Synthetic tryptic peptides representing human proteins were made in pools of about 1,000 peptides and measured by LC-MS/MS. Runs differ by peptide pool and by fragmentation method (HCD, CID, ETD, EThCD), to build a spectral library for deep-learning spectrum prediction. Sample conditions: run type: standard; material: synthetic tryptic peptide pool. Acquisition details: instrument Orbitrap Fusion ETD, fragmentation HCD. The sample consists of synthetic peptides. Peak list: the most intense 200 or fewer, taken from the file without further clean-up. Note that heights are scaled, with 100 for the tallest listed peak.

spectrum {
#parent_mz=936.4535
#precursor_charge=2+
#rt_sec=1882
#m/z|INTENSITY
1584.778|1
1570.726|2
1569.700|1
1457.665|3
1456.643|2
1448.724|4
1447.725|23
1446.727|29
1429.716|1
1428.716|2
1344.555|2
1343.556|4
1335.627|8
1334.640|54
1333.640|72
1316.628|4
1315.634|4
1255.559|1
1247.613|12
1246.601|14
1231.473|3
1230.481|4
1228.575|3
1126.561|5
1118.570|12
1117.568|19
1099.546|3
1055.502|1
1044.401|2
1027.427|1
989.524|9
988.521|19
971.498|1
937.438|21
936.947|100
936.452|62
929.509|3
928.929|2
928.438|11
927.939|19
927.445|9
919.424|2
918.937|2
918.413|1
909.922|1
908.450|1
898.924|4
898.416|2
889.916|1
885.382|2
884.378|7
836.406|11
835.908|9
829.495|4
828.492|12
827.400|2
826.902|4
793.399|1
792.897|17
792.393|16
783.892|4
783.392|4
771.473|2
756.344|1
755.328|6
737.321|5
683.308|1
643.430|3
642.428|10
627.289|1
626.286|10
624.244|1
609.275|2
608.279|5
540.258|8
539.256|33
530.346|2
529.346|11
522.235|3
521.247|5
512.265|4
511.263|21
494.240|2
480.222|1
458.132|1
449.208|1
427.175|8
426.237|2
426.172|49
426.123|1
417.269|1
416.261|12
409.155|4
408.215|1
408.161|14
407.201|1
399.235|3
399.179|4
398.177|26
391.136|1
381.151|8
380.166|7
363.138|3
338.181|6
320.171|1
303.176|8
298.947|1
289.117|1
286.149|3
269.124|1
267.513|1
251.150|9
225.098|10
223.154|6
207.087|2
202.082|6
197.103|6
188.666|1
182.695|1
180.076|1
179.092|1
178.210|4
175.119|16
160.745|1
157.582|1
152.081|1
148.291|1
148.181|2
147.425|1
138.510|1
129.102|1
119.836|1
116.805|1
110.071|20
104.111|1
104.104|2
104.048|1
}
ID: SNSHLSEEC[Carbamidomethyl]GELLLQR
Conf.: 99%
Molecular formula: C76H126N24O29S
Precursor mass error: +4.3 ppm
Intensity explained: 91%
Observed mass: 1870.892 Da
Residues whose order the peaks leave open: S1-N2
Fragment ions:
imm(H): 110.07
y1: 175.12
int SH-CO: 197.10
b2: 202.08
int SH-H2O: 207.09
int HL-CO: 223.15
int SH: 225.10
int HL: 251.15
y2-NH3: 286.15
b3: 289.12
y2: 303.18
int SHL-H2O: 320.17
int SHL: 338.18
a4: 398.18
a4 isotope: 399.18
y3-NH3: 399.24
b4-H2O: 408.16
y3: 416.26
y3 isotope: 417.27
b4: 426.17
b4 isotope: 427.18
a5: 511.26
a5 isotope: 512.27
b5-H2O: 521.25
b5-NH3: 522.24
y4: 529.35
y4 isotope: 530.35
b5: 539.26
b5 isotope: 540.26
b6-H2O: 608.28
b6-H2O isotope: 609.28
b6: 626.29
b6 isotope: 627.29
y5: 642.43
y5 isotope: 643.43
b7-H2O: 737.32
b7: 755.33
b7 isotope: 756.34
y6: 771.47
y13-H2O 2+: 783.39
y13-NH3 2+: 783.89
y13 2+: 792.39
y13 2+ isotope: 792.90
y13 2+ 2nd isotope: 793.40
y14-H2O 2+: 826.90
y14-H2O 2+ isotope: 827.40
y7: 828.49
y7 isotope: 829.50
y14 2+: 835.91
y14 2+ isotope: 836.41
b8: 884.38
b8 isotope: 885.38
parent-H2O 2+: 927.45
parent-NH3 2+: 927.94
parent-NH3 2+ isotope: 928.44
parent-NH3 2+ 2nd isotope: 928.93
parent 2+: 936.45
parent 2+ isotope: 936.95
parent 2+ 2nd isotope: 937.44
y8-NH3: 971.50
y8: 988.52
y8 isotope: 989.52
b9: 1044.40
y9-H2O: 1099.55
y9: 1117.57
y9 isotope: 1118.57
b11: 1230.48
b11 isotope: 1231.47
y10: 1246.60
y10 isotope: 1247.61
y11-H2O: 1315.63
y11-NH3: 1316.63
y11: 1333.64
y11 isotope: 1334.64
y11 2nd isotope: 1335.63
b12: 1343.56
b12 isotope: 1344.56
y12-H2O: 1428.72
y12-H2O isotope: 1429.72
y12: 1446.73
y12 isotope: 1447.73
y12 2nd isotope: 1448.72
b13: 1456.64
b14: 1569.70
b14 isotope: 1570.73